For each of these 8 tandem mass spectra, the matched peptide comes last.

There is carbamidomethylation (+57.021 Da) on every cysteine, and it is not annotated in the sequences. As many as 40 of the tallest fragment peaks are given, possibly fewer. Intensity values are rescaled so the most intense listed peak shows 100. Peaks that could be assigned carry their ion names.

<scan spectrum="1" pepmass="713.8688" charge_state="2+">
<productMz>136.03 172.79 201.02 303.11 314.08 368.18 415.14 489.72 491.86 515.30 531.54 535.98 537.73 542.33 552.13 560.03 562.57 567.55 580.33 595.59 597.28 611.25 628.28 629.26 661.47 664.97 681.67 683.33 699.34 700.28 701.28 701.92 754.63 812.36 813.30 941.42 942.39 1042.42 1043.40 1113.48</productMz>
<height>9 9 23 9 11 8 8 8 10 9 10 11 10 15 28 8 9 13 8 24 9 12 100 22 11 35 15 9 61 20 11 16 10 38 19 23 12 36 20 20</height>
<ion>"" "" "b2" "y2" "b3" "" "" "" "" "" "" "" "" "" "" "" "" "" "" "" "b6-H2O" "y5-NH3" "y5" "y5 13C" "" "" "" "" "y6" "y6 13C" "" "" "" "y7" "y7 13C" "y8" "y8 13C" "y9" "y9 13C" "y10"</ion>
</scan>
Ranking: {"AELATELAPNNQR": "99%"}
Mods: none
Molecular formula: C59H99N19O22
Monoisotopic mass: 1425.7212 Da
Explained intensity: 59%
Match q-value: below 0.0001
Organism: Trichodesmium erythraeum
Precursor neutral mass: 1425.723 Da
Residues whose order the peaks leave open: A1-E2, P9-N11, Q12-R13

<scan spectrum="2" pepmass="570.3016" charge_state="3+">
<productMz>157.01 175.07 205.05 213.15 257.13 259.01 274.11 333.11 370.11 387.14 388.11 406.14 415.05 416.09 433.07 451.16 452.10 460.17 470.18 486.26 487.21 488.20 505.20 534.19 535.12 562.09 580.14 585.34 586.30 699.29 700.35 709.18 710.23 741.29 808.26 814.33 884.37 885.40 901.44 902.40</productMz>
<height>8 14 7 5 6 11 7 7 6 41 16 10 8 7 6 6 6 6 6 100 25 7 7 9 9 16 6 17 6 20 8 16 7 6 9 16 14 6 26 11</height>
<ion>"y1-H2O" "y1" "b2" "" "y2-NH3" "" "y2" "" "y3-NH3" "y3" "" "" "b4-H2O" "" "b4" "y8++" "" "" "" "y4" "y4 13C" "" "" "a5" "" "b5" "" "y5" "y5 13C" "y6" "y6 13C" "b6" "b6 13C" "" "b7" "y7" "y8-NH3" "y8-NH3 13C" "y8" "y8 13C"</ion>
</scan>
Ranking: {"FGVEEFVSDNVVIVR": "99%"}
Mods: none
Molecular formula: C78H121N19O24
Monoisotopic mass: 1707.8832 Da
Explained intensity: 79%
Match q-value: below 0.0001
Organism: Trichodesmium erythraeum
Precursor neutral mass: 1707.883 Da
Residues whose order the peaks leave open: F1-G2, V3-E4

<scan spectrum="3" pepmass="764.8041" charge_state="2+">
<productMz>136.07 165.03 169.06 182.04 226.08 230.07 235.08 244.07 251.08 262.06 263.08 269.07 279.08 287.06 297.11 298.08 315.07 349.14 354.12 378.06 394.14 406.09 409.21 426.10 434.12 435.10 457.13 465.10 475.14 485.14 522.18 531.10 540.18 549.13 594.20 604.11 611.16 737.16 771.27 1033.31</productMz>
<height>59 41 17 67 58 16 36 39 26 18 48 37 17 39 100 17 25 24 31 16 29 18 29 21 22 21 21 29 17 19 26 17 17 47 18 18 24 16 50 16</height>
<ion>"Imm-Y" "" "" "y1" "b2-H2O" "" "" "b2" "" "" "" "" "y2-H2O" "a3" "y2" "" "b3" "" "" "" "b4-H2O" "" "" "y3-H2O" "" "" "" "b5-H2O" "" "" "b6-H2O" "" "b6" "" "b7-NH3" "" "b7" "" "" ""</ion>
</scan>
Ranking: {"ENAPAGAGMGGGDFDY": "90%"}
Mods: none
Molecular formula: C64H89N17O25S
Monoisotopic mass: 1527.5936 Da
Explained intensity: 47%
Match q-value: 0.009
Organism: Trichodesmium erythraeum
Precursor neutral mass: 1527.594 Da
Residues whose order the peaks leave open: E1-N2, P4-G6, G8-F14

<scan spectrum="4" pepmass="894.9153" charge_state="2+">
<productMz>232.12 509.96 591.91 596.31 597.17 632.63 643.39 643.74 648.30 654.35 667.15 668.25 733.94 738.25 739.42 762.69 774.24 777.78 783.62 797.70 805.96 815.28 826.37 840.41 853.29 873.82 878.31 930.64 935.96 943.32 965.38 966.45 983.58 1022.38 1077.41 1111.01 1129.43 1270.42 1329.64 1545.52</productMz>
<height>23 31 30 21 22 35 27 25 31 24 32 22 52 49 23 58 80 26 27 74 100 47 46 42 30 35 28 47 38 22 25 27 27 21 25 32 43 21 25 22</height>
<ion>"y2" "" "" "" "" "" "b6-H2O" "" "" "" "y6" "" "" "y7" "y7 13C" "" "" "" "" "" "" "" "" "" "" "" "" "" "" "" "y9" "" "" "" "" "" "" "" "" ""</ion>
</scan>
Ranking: {"LMSEAEYNLATYGNGR": "90%"}
Mods: none
Molecular formula: C76H117N21O27S
Monoisotopic mass: 1787.8148 Da
Explained intensity: 13%
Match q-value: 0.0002
Organism: Trichodesmium erythraeum
Precursor neutral mass: 1787.816 Da
Residues whose order the peaks leave open: L1-Y7, N8-L9, T11-N14, G15-R16

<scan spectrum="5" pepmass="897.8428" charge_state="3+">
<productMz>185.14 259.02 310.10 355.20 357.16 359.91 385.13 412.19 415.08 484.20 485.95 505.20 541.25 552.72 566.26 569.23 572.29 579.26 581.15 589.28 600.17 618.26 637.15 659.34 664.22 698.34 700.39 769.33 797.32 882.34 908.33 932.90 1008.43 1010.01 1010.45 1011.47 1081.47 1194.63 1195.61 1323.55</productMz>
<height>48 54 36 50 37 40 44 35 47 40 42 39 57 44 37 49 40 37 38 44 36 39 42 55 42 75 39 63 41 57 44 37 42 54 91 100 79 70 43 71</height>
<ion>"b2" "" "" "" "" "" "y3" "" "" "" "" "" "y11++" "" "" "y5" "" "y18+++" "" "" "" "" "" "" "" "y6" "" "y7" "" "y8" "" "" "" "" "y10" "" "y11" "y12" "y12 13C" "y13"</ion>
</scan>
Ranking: {"ALLTFAIVGAGPTGVELAGALAELAHTK": "90%"}
Mods: none
Molecular formula: C123H203N31O36
Monoisotopic mass: 2690.5007 Da
Explained intensity: 40%
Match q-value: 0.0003
Organism: Trichodesmium erythraeum
Precursor neutral mass: 2690.507 Da
Residues whose order the peaks leave open: A1-L2, L3-A10, G11-V15, G19-A20, L24-A25, H26-K28

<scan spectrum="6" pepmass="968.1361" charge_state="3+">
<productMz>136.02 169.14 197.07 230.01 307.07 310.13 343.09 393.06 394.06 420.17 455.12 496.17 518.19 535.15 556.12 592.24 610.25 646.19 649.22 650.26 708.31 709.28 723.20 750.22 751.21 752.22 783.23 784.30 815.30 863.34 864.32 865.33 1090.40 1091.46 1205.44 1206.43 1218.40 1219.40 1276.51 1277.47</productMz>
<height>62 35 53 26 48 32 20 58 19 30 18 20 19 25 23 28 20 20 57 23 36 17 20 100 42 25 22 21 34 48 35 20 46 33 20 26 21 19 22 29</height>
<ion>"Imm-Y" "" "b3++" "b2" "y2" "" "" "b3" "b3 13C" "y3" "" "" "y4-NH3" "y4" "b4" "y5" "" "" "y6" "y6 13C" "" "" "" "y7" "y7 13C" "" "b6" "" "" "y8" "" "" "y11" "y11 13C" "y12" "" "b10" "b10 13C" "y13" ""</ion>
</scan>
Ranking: {"NDYYQVTGNYVPVIADGGLITGGDICK": "99%"}
Mods: only the fixed ones
Molecular formula: C128H196N32O43S
Monoisotopic mass: 2901.3855 Da
Explained intensity: 66%
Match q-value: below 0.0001
Organism: Trichodesmium erythraeum
Precursor neutral mass: 2901.386 Da
Residues whose order the peaks leave open: N1-D2, Q5-V6, T7-Y10, V11-I14, G17-L19, C26-K27

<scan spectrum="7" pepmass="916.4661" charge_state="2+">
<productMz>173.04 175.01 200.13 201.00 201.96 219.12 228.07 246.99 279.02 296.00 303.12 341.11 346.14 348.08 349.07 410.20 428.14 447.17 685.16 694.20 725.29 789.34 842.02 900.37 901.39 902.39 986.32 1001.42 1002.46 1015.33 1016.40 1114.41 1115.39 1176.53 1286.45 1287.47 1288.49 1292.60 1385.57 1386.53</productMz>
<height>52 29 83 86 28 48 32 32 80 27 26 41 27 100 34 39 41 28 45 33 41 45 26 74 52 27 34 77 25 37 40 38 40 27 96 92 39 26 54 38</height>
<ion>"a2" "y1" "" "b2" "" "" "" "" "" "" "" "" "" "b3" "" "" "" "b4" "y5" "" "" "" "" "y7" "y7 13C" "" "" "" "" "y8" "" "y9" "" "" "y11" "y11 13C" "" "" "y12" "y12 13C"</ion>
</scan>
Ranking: {"SIFVVGDVDQSIYSFR": "99%"}
Mods: none
Molecular formula: C84H126N20O26
Monoisotopic mass: 1830.9152 Da
Explained intensity: 45%
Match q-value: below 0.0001
Organism: Trichodesmium erythraeum
Precursor neutral mass: 1830.918 Da
Residues whose order the peaks leave open: S1-I2, G6-D7, Q10-S11, I12-F15

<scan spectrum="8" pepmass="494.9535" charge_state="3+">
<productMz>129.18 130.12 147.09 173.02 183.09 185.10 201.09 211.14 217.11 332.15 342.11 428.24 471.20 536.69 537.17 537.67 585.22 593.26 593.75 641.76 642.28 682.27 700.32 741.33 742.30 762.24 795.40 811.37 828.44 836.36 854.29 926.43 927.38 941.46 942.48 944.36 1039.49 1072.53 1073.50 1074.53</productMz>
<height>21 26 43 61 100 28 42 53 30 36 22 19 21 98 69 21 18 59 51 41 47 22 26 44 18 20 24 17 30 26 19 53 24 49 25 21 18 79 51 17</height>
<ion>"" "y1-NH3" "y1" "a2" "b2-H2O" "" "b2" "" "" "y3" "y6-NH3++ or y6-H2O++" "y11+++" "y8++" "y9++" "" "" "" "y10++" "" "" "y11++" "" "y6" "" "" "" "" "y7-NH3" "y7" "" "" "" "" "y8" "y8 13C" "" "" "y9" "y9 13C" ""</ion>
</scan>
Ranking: {"ISPIMIQRPDGKK": "99%"}
Mods: none
Molecular formula: C65H115N19O18S
Monoisotopic mass: 1481.8388 Da
Explained intensity: 57%
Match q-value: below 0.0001
Organism: Trichodesmium erythraeum
Precursor neutral mass: 1481.839 Da
Residues whose order the peaks leave open: I1-S2, R8-D10, G11-K12

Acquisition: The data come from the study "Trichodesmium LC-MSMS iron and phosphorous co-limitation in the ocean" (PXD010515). The sample analysed here came from Trichodesmium erythraeum IMS101. Conditions of this sample: strain: IMS101. Enzymatic digestion was performed using trypsin. The instrument used was Orbitrap Fusion. Fragments were measured at unit resolution, so match them within 0.5 m/z.